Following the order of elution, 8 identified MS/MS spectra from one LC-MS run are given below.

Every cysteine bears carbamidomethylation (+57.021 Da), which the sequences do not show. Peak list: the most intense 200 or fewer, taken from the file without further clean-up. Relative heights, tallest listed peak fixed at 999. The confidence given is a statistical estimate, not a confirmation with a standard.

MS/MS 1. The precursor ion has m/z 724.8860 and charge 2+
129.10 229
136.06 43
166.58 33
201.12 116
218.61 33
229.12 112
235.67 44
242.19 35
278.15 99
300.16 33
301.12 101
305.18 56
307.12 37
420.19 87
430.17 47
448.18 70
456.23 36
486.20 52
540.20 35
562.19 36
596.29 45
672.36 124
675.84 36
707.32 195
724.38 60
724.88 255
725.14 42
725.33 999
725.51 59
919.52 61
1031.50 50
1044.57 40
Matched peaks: y3+ (305.18); y9+ (919.52); b2+ (229.12); b3+ (300.16); b10+ (1031.50); b13++ (672.36); a2+ (201.12); p++ (724.88)
Candidates, best first:
* VEATESKGTQLKAS (high)
Theoretical neutral mass: 1447.7518 Da; Mass error: +3.9 ppm; Share of listed intensity explained: 24%; Backbone bonds with an ion: 6 of 13; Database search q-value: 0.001

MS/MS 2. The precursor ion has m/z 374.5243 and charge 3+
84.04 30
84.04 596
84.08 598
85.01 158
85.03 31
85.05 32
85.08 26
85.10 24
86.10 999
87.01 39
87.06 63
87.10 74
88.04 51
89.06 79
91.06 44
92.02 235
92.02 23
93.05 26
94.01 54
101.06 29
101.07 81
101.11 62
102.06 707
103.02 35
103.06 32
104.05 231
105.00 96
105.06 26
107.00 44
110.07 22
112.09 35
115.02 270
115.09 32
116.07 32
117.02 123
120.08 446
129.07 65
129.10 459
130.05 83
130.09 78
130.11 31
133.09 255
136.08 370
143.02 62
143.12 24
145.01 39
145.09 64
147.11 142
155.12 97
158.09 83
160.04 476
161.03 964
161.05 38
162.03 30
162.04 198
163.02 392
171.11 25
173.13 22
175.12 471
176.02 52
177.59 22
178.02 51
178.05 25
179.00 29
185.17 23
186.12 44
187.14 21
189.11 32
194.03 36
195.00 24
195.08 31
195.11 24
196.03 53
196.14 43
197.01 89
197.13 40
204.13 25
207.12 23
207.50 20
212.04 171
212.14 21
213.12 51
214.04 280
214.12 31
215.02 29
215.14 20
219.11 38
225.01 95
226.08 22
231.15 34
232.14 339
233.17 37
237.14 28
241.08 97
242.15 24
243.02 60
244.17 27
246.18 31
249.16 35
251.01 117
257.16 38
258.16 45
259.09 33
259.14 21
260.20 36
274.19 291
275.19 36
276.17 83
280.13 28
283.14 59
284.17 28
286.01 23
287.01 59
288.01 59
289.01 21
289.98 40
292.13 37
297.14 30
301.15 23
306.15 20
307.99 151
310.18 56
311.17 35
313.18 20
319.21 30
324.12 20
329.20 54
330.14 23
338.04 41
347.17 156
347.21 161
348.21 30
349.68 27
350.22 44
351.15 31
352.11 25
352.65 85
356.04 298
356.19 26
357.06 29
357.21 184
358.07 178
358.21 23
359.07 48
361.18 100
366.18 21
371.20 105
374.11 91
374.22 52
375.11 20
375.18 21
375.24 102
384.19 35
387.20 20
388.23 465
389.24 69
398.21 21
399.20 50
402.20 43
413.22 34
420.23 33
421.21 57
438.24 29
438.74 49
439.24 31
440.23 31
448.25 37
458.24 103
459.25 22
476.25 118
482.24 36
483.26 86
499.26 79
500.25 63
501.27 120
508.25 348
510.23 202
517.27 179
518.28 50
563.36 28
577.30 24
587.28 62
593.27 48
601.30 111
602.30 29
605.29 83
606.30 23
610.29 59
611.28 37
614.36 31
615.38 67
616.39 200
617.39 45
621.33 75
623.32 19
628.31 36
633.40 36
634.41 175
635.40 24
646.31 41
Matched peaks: y1+ (175.12); y2+ (274.19); y3+ (388.23); y4+ (517.27); y4++ (259.14); y5+ (646.31); b2+ (276.17); b3+ (347.21); b4+ (476.25); b5+ (605.29); y1-NH3+ (158.09); y2-NH3+ (257.16); y3-NH3+ (371.20); y4-H2O+ (499.26); y4-NH3+ (500.25); y5-H2O+ (628.31); b2-H2O+ (258.16); b3-H2O+ (329.20); b4-H2O+ (458.24); b5-H2O+ (587.28); a1+ (101.11); a3+ (319.21); a4+ (448.25); a5+ (577.30); immonium E-H2O (84.04); immonium K-NH3 (84.08); immonium N (87.06); immonium E (102.06); immonium R-NH3 (112.09); immonium F (120.08); immonium E isotope (103.06); y2+ isotope (275.19); b3+ isotope (348.21); y3+ isotope (389.24); b4-H2O+ isotope (459.25); y4+ isotope (518.28); b5+ isotope (606.30)
Candidates, best first:
* KFAEEENVR (very high)
Theoretical neutral mass: 1120.5513 Da; Mass error: -0.2 ppm; Share of listed intensity explained: 28%; Backbone bonds with an ion: 7 of 8; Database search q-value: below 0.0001

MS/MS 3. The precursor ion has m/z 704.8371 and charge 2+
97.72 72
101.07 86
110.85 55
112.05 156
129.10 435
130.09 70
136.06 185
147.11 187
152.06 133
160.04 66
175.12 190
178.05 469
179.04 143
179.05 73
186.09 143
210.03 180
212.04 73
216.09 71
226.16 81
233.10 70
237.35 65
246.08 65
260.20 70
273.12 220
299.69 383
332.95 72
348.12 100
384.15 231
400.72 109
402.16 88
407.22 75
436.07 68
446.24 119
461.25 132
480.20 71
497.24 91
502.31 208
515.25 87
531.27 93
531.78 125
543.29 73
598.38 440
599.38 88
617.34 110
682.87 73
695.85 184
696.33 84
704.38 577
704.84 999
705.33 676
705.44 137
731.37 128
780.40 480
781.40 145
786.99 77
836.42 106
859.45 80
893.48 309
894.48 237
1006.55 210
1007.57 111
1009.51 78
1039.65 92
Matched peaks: y1+ (175.12); y5+ (598.38); y7++ (400.72); b2+ (233.10); b3+ (348.12); p-NH3++ (696.33); y5+ isotope (599.38)
Candidates, best first:
* MTDFNSDPAVRR (high)
Theoretical neutral mass: 1407.6565 Da; Mass error: +2.2 ppm; Share of listed intensity explained: 10%; Backbone bonds with an ion: 5 of 11; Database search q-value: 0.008
Likely also present: ESGQLIYDAQRK [z=2] - y1+ (147.11); b4+ (402.16); y4+ (502.31); b5+ (515.25); y5+ (617.34); y6+ (780.40); y7+ (893.48)

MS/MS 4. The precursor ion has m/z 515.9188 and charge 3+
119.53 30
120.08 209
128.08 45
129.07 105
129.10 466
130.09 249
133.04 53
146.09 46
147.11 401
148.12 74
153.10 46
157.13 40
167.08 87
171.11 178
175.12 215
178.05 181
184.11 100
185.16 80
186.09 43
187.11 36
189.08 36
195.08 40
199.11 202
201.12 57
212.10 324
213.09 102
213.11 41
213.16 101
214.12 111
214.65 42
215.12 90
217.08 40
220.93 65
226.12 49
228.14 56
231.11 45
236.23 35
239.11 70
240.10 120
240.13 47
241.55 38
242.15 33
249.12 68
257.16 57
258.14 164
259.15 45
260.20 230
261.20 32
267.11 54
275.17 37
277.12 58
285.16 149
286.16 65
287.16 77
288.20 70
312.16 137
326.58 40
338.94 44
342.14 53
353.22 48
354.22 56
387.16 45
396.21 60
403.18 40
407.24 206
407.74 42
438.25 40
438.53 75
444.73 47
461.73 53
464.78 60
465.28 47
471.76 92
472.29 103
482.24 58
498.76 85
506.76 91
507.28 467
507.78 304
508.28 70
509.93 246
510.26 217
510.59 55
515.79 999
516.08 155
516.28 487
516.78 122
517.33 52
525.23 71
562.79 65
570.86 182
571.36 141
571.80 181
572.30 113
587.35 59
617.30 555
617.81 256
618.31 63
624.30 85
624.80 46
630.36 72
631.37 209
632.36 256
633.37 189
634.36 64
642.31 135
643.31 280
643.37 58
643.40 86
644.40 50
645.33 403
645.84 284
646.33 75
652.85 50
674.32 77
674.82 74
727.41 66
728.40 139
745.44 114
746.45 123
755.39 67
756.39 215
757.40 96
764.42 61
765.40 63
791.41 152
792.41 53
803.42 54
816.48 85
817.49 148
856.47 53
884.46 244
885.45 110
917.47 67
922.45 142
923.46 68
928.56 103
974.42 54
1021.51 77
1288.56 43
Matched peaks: y1+ (147.11); y2+ (260.20); y6+ (791.41); y6++ (396.21); y7+ (922.45); y7++ (461.73); y8+ (1021.51); y10++ (617.30); y11++ (674.32); y12+++ (482.24); b2+ (199.11); b5+ (525.23); b6+ (624.30); y1-H2O+ (129.10); y1-NH3+ (130.09); a2+ (171.11); a3+ (285.16); int(PDV) (312.16); int(CNK) (403.18); immonium C(cam) (133.04); y1+ isotope (148.12); y2+ isotope (261.20); a3+ isotope (286.16); y10++ isotope (617.81); y10++ 2nd isotope (618.31); y11++ isotope (674.82); y6+ isotope (792.41); y7+ isotope (923.46)
Candidates, best first:
* TPNPDVMCNKEIK (very high)
Theoretical neutral mass: 1544.7327 Da; Mass error: +1.2 ppm; Share of listed intensity explained: 25%; Backbone bonds with an ion: 8 of 12; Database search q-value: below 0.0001

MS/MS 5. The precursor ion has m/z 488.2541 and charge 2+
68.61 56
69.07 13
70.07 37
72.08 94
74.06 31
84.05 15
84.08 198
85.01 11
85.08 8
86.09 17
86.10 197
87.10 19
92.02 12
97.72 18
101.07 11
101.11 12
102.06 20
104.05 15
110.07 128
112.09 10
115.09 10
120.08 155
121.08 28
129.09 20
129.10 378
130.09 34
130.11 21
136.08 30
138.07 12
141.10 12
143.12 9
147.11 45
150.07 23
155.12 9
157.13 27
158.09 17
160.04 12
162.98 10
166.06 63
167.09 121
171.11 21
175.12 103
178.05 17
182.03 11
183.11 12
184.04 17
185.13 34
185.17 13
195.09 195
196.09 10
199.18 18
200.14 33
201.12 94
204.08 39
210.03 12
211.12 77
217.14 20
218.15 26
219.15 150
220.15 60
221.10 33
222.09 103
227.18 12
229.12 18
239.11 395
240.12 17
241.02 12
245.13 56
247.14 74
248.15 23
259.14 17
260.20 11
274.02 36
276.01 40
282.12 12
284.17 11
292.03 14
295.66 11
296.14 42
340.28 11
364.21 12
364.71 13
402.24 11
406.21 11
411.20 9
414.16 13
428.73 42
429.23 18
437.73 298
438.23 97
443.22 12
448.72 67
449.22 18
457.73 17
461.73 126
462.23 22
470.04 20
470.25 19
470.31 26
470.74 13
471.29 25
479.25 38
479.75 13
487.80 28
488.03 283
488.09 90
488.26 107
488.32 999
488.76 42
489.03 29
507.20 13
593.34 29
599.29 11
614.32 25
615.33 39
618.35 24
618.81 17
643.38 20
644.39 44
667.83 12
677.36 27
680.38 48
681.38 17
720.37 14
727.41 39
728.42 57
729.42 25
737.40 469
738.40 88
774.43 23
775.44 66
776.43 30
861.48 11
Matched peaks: y1+ (175.12); y5+ (593.34); y6+ (680.38); y7+ (737.40); y8++ (437.73); b2+ (239.11); b3+ (296.14); y1-NH3+ (158.09); y2-NH3+ (259.14); y7-NH3+ (720.37); y8-H2O++ (428.73); b2-H2O+ (221.10); a1+ (74.06); a2+ (211.12); p-H2O++ (479.25); p++ (488.26); int(HGS) (282.12); immonium L/I (86.10); immonium H (110.07); immonium R-NH3 (112.09); immonium F (120.08); immonium L/I isotope (87.10); immonium F isotope (121.08); b2+ isotope (240.12); y8-H2O++ isotope (429.23); y8++ isotope (438.23); p-H2O++ isotope (479.75); p++ isotope (488.76); y6+ isotope (681.38); y7+ isotope (738.40)
Candidates, best first:
* THGSGLFTR (very high)
Theoretical neutral mass: 974.4934 Da; Mass error: +0.3 ppm; Share of listed intensity explained: 35%; Backbone bonds with an ion: 5 of 8; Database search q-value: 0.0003

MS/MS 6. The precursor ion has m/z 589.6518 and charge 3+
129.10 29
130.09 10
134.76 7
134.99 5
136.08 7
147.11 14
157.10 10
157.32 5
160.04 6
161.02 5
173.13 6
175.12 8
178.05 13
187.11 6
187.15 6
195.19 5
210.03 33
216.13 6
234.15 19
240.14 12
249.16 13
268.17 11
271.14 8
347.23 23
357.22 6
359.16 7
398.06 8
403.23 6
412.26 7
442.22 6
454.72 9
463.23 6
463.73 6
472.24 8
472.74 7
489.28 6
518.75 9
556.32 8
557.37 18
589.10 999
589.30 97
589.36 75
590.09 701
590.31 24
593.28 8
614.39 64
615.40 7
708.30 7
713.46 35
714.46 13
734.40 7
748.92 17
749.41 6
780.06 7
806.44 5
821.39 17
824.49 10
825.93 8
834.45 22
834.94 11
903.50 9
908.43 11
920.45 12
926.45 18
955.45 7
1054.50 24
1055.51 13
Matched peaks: y1+ (147.11); y2+ (234.15); y3+ (347.23); y5+ (557.37); y6+ (614.39); y7+ (713.46); y14++ (748.92); y16++ (834.45); b2+ (157.10); b3+ (271.14); b9+ (926.45); b9++ (463.73); b10+ (1054.50); y1-NH3+ (130.09); y2-H2O+ (216.13); y8-NH3+ (824.49); y8-H2O++ (412.26); y16-NH3++ (825.93); b9-H2O+ (908.43); b9-H2O++ (454.72); b10-H2O++ (518.75); a2+ (129.10); int(GPI) (268.17); y6+ isotope (615.40); y7+ isotope (714.46); y14++ isotope (749.41); b10+ isotope (1055.51)
Candidates, best first:
* VGNPREDGTQVGPIISK (very high)
Theoretical neutral mass: 1765.9323 Da; Mass error: +0.7 ppm; Share of listed intensity explained: 16%; Backbone bonds with an ion: 10 of 16; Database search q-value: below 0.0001

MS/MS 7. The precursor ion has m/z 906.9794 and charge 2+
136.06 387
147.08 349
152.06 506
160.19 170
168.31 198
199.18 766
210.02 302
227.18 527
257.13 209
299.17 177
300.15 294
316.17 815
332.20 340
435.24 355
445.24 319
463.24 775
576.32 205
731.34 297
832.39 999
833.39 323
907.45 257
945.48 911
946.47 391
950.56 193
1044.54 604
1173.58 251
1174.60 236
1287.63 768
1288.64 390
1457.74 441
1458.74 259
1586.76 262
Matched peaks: y6+ (731.34); y7+ (832.39); y8+ (945.48); y9+ (1044.54); y10+ (1173.58); y11+ (1287.63); y13+ (1457.74); y14+ (1586.76); b2+ (227.18); a2+ (199.18); int(IEG) (300.15); y7+ isotope (833.39); y11+ isotope (1288.64); y13+ isotope (1458.74)
Candidates, best first:
* IIEGLNEVLTNDNNVR (very high)
Theoretical neutral mass: 1811.9377 Da; Mass error: +3.6 ppm; Share of listed intensity explained: 53%; Backbone bonds with an ion: 8 of 15; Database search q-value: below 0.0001

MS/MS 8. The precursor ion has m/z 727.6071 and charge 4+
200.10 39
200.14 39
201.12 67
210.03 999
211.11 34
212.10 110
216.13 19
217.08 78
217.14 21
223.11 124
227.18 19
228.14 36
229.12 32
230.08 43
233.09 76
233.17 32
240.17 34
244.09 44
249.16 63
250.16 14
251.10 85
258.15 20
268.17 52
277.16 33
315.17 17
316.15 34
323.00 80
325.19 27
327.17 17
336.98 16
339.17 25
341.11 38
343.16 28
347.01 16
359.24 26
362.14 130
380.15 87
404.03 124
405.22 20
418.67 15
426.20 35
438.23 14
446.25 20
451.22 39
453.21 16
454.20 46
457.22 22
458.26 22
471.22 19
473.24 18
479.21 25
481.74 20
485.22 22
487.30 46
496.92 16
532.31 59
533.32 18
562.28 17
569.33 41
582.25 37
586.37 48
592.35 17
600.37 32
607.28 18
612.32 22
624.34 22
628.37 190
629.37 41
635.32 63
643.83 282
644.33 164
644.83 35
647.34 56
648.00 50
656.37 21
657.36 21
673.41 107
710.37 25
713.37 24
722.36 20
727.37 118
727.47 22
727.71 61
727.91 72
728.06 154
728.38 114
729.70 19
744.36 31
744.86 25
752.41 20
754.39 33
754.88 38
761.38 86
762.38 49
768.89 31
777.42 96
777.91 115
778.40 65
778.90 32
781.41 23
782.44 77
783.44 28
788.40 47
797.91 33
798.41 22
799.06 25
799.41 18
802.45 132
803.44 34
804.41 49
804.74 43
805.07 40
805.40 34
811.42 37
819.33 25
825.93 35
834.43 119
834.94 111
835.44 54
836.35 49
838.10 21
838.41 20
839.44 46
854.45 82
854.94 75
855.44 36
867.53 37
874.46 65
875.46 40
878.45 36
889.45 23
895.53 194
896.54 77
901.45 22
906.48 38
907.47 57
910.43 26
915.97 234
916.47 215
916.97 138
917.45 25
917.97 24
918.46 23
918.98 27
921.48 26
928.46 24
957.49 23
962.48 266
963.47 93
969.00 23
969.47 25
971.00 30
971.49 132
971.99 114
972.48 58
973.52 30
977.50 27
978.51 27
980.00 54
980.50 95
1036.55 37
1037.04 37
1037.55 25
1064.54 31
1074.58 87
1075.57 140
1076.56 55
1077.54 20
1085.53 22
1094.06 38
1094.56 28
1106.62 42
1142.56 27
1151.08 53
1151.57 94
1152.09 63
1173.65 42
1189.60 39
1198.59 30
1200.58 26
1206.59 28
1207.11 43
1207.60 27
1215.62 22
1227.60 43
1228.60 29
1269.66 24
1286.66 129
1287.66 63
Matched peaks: y4+ (532.31); y5+ (647.34); y6+ (761.38); y7+ (874.46); y8+ (973.52); y8+++ (325.19); y9+ (1074.58); y10+ (1173.65); y12++ (713.37); y13++ (777.91); y14++ (834.43); y15++ (915.97); y16++ (980.00); y17++ (1036.55); y19++ (1151.08); b2+ (251.10); b3+ (380.15); b4+ (479.21); b5+ (607.28); b7+ (836.35); y2-H2O+ (258.15); y5-H2O++ (315.17); y6-NH3+ (744.36); y13-H2O++ (768.89); y14-NH3++ (825.93); y15-NH3++ (907.47); y16-H2O++ (971.00); y16-NH3++ (971.49); y19-NH3++ (1142.56); y20-NH3++ (1206.59); b2-H2O+ (233.09); b3-H2O+ (362.14); b7-NH3+ (819.33); a2+ (223.11); a4+ (451.22); int(SEV) (316.15); int(VQD) (343.16); int(LQY) (405.22); int(DHVT) (453.21); int(QDNL) (471.22); y4+ isotope (533.32); y6+ isotope (762.38); y14++ isotope (834.94); y14++ 2nd isotope (835.44); y7+ isotope (875.46); y15++ isotope (916.47); y15++ 2nd isotope (916.97); y16-NH3++ isotope (971.99); y16-NH3++ 2nd isotope (972.48); y16++ isotope (980.50); y17++ isotope (1037.04); y17++ 2nd isotope (1037.55); y19++ isotope (1151.57)
Candidates, best first:
* YSEVQDNLQYLEDHVTVINDKQEK (very high)
Theoretical neutral mass: 2906.3934 Da; Mass error: +2.0 ppm; Share of listed intensity explained: 31%; Backbone bonds with an ion: 17 of 23; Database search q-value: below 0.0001

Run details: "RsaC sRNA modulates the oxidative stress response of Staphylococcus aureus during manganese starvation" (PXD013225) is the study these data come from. The sample analysed here came from Staphylococcus aureus. The sample: material: cytoplasmic proteins; method: label-free nanoLC-MS/MS. Peptides were produced with trypsin as the protease.